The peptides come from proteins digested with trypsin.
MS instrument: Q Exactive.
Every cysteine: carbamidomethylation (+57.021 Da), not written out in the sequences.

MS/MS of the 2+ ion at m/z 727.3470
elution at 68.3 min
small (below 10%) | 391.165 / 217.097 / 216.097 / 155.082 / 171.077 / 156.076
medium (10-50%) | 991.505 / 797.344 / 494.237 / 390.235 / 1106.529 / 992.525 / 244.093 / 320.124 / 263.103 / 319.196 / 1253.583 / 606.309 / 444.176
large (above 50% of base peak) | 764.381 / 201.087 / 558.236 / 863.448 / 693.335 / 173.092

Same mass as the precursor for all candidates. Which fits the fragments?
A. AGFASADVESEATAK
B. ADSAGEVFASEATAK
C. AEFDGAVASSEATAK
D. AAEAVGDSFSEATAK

The answer is AEFDGAVASSEATAK, option C.

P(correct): 0.99
Identified fragments:
y8+ 764.381
b2+ 201.087
y9+ 863.448
y7+ 693.335
a2+ 173.092
y11+ 991.505
y4+ 390.235
y12+ 1106.529
internal DGA 244.093
internal FDG 320.124
internal FD 263.103
y3+ 319.196
y13+ 1253.583
y6+ 606.309